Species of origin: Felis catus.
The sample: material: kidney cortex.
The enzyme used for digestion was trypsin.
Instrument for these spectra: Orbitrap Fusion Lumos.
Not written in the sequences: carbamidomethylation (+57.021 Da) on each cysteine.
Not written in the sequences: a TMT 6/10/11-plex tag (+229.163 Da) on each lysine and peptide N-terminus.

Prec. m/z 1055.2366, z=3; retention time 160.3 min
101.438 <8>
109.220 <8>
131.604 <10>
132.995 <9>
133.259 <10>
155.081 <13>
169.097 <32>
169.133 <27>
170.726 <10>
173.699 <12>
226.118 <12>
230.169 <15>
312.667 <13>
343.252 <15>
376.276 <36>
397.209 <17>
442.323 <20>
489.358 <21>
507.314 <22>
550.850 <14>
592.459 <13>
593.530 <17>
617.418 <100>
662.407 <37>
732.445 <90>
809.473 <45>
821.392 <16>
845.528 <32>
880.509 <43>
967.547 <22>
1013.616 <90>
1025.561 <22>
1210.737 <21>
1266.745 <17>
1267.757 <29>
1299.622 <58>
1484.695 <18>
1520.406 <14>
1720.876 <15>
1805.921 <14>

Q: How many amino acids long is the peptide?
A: It has 27 residues.

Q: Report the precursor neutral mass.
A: By the relation M = (m/z − 1.00728) × 3, M is 3162.688 Da.

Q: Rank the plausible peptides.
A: IVGYFASGCDPSIMGIGPVPAIN[Deamidated]GALK
ID confidence: confident, 99%

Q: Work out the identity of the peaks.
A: 376.276 = y1, 489.358 = y2, 617.418 = y4, 732.445 = y5, 845.528 = y6, 1013.616 = y8, 507.314 = y8 2+, 343.252 = b1, 442.323 = b2, 662.407 = b4, 809.473 = b5, 880.509 = b6, 967.547 = b7, 1299.622 = b10, 155.081 = int. GP, 169.097 = int. PA, 397.209 = int. PAIN[Deamidated], 230.169 = cleaved tag

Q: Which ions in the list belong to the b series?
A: b1, b2, b4, b5, b6, b7 and b10.

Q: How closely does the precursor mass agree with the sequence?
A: Computed m/z 1055.2360, giving +0.5 ppm error.